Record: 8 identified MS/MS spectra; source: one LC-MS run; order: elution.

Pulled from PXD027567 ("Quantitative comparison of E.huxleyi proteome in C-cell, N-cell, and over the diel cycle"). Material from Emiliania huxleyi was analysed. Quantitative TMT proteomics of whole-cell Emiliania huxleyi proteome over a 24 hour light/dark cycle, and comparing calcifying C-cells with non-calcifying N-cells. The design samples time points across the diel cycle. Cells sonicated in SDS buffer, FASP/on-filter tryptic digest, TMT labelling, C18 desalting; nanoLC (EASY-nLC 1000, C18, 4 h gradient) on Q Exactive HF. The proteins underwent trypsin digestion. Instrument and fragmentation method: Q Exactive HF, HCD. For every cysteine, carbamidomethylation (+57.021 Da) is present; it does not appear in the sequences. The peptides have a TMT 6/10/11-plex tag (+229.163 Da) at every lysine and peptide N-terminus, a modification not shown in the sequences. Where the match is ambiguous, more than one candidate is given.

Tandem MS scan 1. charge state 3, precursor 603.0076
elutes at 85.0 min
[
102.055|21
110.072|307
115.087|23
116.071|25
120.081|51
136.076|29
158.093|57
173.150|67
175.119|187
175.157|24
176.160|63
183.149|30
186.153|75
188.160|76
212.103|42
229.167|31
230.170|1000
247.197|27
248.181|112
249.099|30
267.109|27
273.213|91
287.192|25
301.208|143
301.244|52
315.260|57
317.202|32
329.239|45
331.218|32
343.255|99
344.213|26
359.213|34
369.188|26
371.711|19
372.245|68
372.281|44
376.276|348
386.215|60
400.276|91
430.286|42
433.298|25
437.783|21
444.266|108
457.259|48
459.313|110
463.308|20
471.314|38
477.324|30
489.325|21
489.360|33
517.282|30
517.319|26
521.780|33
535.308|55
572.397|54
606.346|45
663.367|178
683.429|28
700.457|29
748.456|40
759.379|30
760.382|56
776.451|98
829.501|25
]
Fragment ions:
* 102.055 = Imm-E
* 110.072 = Imm-H
* 136.076 = Imm-Y
* 230.170 = tag ion
* 273.213 = a_1+
* 301.208 = b_1+
* 372.245 = b_2+
* 376.276 = y_1+
* 457.259 = b_7++
* 459.313 = y_2-CH4SO+
* 521.780 = b_8++
* 535.308 = b_3+
* 572.397 = y_3-CH4SO+
* 606.346 = b_4+
* 663.367 = b_5+
* 700.457 = y_4-CH4SO+
* 748.456 = a_6+
* 776.451 = b_6+
* 829.501 = y_5-CH4SO+
Top hit: AAYAGLHEQLM[Oxidation]K at M+1 (confident, 98%)
Chemical formula: C75[13C]8H134N18[15N]2O22S

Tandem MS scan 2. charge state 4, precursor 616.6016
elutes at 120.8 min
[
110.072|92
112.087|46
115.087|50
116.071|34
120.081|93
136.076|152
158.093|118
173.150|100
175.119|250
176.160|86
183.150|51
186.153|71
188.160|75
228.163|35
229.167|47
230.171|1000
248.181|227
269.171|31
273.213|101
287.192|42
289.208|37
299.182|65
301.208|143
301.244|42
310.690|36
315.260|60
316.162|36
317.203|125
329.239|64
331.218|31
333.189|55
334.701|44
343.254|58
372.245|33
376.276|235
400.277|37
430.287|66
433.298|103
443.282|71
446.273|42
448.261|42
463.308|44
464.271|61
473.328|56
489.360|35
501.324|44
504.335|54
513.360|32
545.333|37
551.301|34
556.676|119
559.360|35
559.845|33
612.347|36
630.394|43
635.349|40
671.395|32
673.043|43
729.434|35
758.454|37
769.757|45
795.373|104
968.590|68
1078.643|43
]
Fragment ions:
* 112.087 = Imm-R-NH3
* 136.076 = Imm-Y
* 158.093 = y_1-NH3+
* 175.119 = y_1+
* 230.171 = tag ion
* 273.213 = a_1+
* 301.208 = b_1+
* 316.162 = y_3-NH3+
* 333.189 = y_3+
* 446.273 = y_4+
* 464.271 = b_2+
* 551.301 = b_3+
* 556.676 = y_13+++
* 559.360 = y_5+
* 630.394 = y_6+
* 635.349 = b_13+++
* 673.043 = b_14+++
* 758.454 = y_7+
* 795.373 = b_5+
* 968.590 = y_9+
Top hit: AYSEDGKERPIQALIGTR at M+1 (confident, 99%)
Chemical formula: C102[13C]8H182N28[15N]2O33

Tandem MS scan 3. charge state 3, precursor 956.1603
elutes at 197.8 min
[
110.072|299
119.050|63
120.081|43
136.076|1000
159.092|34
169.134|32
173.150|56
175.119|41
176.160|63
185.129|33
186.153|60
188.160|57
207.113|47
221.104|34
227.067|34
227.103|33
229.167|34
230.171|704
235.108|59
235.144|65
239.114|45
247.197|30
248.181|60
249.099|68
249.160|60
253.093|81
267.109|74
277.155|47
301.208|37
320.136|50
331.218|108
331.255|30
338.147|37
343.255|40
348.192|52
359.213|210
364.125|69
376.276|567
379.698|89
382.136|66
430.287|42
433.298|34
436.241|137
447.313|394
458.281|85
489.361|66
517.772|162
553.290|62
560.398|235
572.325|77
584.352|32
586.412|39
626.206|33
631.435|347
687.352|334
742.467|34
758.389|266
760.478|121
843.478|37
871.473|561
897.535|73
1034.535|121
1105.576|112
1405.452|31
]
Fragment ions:
* 110.072 = Imm-H
* 136.076 = Imm-Y
* 185.129 = int(AL)
* 207.113 = int(YA-CO)
* 230.171 = tag ion
* 235.108 = int(YA)
* 239.114 = int(HE-CO)
* 249.099 = int(HE-H2O)
* 249.160 = int(LY-CO)
* 253.093 = int(DH)
* 267.109 = int(HE)
* 277.155 = int(LY)
* 320.136 = int(HEA-H2O)
* 331.218 = a_1+
* 338.147 = int(HEA)
* 348.192 = int(ALY)
* 359.213 = b_1+
* 364.125 = int(EDH-H2O)
* 376.276 = y_1+
* 382.136 = int(EDH)
* 430.287 = a_2+
* 447.313 = y_2+
* 458.281 = b_2+
* 560.398 = y_3+
* 572.325 = b_3+
* 631.435 = y_4+
* 687.352 = b_4+
* 742.467 = y_5-H2O+
* 758.389 = b_5+
* 760.478 = y_5+
* 843.478 = a_6+
* 871.473 = b_6+
* 897.535 = y_6+
* 1034.535 = b_7+
* 1105.576 = b_8+
Top hit: EVNDALYALYVEDEDHEALAK at M+1 (confident, 99%)
Chemical formula: C122[13C]8H199N27[15N]2O43

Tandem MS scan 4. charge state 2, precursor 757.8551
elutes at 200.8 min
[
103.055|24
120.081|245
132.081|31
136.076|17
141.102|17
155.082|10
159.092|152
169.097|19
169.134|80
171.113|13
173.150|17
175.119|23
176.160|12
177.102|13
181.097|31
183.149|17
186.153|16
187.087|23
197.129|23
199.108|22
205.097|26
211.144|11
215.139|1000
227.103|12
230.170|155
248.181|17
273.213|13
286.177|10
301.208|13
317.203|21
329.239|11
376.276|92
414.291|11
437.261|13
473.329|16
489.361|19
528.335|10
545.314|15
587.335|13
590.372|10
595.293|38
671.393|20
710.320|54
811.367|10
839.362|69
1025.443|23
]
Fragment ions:
* 120.081 = Imm-F
* 136.076 = Imm-Y
* 141.102 = int(AP-CO)
* 159.092 = Imm-W
* 169.097 = int(AP)
* 177.102 = int(FG-CO)
* 197.129 = y_2-H2O+
* 205.097 = int(FG)
* 215.139 = y_2+
* 230.170 = tag ion
* 286.177 = y_3+
* 317.203 = b_1+
* 595.293 = b_3+
* 710.320 = b_4+
* 811.367 = a_5+
* 839.362 = b_5+
* 1025.443 = b_6+
Top hit: SYDDEWFGAPV (confident, 99%)
Chemical formula: C68[13C]4H96N13[15N]O22 | Specificity: one end was not made by the enzyme

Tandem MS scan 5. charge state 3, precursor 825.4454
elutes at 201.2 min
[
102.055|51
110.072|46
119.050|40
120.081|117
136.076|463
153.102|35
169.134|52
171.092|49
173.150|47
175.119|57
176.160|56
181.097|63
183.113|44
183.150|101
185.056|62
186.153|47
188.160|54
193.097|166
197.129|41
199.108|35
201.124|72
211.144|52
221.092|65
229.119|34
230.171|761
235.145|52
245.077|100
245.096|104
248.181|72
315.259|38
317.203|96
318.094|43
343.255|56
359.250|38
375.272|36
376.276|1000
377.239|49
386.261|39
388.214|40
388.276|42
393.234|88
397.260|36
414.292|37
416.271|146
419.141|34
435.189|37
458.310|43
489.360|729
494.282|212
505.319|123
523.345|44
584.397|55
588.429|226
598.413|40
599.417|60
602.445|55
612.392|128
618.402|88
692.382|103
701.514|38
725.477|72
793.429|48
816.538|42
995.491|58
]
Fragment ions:
* 102.055 = Imm-E
* 136.076 = Imm-Y
* 181.097 = int(TP-H2O)
* 193.097 = int(GY-CO)
* 199.108 = int(TP)
* 201.124 = int(EV-CO)
* 221.092 = int(GY)
* 229.119 = int(EV)
* 230.171 = tag ion
* 245.077 = int(DE)
* 318.094 = int(SDD)
* 359.250 = y_1-NH3+
* 376.276 = y_1+
* 393.234 = b_1+
* 419.141 = int(TSDD)
* 435.189 = int(GYVD)
* 458.310 = y_6++
* 489.360 = y_2+
* 494.282 = b_2+
* 588.429 = y_3+
* 692.382 = b_4+
* 701.514 = y_4+
* 793.429 = b_5+
* 816.538 = y_5+
* 995.491 = b_7+
Top hit: YTPTTSDDEVGYVDLVIK at M+1 (confident, 99%)
Chemical formula: C106[13C]8H179N21[15N]2O37

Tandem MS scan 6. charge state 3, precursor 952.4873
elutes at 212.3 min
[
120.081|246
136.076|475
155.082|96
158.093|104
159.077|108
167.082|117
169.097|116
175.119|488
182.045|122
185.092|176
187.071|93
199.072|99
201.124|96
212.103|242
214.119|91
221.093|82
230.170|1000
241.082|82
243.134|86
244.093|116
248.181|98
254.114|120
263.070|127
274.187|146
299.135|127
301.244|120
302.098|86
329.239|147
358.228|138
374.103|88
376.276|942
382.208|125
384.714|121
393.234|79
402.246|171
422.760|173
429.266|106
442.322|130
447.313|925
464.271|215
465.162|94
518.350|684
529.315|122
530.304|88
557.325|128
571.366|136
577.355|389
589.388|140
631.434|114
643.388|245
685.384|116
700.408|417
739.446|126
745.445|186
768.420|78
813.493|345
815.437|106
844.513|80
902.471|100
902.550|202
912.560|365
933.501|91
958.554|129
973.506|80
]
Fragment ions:
* 136.076 = Imm-Y
* 158.093 = y_1-NH3+
* 175.119 = y_1+
* 230.170 = tag ion
* 274.187 = y_2+
* 301.244 = a_1+
* 302.098 = int(GED)
* 329.239 = b_1+
* 402.246 = y_3+
* 442.322 = b_2+
* 465.162 = int(YGED)
* 530.304 = y_4+
* 571.366 = b_3+
* 643.388 = y_5+
* 700.408 = b_4+
* 813.493 = b_5+
* 815.437 = y_7+
* 902.471 = y_8+
* 912.560 = b_6+
* 973.506 = y_9+
Top hit: VIEEIVYGEDM[Oxidation]VTTGASGDLQQVR at M+1 (confident, 99%)
Chemical formula: C119[13C]4H201N30[15N]O44S

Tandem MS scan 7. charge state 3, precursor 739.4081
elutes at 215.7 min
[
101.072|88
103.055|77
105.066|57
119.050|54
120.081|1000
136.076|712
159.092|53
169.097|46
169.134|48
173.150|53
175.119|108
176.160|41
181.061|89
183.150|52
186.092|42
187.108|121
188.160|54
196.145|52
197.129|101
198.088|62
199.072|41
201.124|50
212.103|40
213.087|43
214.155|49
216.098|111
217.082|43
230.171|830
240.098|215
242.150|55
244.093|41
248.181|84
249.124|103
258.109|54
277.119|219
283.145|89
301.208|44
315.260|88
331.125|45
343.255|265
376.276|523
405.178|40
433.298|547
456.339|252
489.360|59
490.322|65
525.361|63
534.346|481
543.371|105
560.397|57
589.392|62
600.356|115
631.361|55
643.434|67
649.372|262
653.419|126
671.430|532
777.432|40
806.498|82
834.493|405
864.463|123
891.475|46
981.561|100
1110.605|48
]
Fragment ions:
* 101.072 = Imm-Q
* 120.081 = Imm-F
* 136.076 = Imm-Y
* 198.088 = int(SQ-H2O)
* 199.072 = int(DT-H2O)
* 201.124 = int(IS)
* 214.155 = int(QI-CO)
* 216.098 = int(SQ)
* 217.082 = int(DT)
* 230.171 = tag ion
* 240.098 = int(EQ-H2O)
* 242.150 = int(QI)
* 244.093 = int(QD)
* 249.124 = int(FE-CO)
* 258.109 = int(EQ)
* 277.119 = int(FE)
* 315.260 = a_1+
* 331.125 = int(SQD)
* 343.255 = b_1+
* 376.276 = y_1+
* 405.178 = int(FEQ)
* 433.298 = y_2+
* 456.339 = b_2+
* 525.361 = b_3-H2O+
* 534.346 = y_3+
* 543.371 = b_3+
* 631.361 = y_4-H2O+
* 643.434 = a_4+
* 649.372 = y_4+
* 653.419 = b_4-H2O+
* 671.430 = b_4+
* 777.432 = y_5+
* 806.498 = a_5+
* 834.493 = b_5+
* 864.463 = y_6+
* 981.561 = b_6+
* 1110.605 = b_7+
Top hit: LISQYFEQISQDTGK at M+1 (confident, 99%)
Chemical formula: C94[13C]8H161N21[15N]2O31

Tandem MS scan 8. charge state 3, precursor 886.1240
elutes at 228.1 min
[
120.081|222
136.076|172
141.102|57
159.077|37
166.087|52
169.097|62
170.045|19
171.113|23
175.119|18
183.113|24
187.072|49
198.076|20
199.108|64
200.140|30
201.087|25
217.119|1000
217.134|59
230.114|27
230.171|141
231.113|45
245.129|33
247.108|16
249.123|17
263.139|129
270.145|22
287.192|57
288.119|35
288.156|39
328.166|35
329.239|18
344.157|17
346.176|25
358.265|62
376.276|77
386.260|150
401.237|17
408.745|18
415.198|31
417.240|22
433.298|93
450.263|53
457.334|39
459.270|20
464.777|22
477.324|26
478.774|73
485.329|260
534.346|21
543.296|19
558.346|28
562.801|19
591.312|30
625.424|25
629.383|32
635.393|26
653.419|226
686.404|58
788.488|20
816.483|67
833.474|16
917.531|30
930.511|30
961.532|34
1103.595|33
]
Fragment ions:
* 120.081 = Imm-F
* 136.076 = Imm-Y
* 141.102 = int(PA-CO)
* 159.077 = int(TG)
* 169.097 = int(PA)
* 187.072 = int(GE)
* 199.108 = y_2-H2O+
* 217.119 = y_2+
* 217.134 = int(PF-CO)
* 230.114 = int(TQ)
* 230.171 = tag ion
* 231.113 = int(FT-H2O)
* 245.129 = int(PF)
* 249.123 = int(FT)
* 270.145 = y_3-H2O+
* 287.192 = b_1+
* 288.119 = int(TGE)
* 288.156 = y_3+
* 328.166 = int(PFT-H2O)
* 344.157 = int(TQN)
* 346.176 = int(PFT)
* 358.265 = a_2+
* 386.260 = b_2+
* 457.334 = a_3+
* 485.329 = b_3+
* 625.424 = a_5+
* 653.419 = b_5+
* 788.488 = a_6+
* 816.483 = b_6+
* 917.531 = b_7+
* 1103.595 = b_9+
Top hit: GVVPAYTGEVM[Oxidation]APFTQNIFTAPT (probable, 90%)
Chemical formula: C119[13C]4H187N26[15N]O36S | Specificity: one end was not made by the enzyme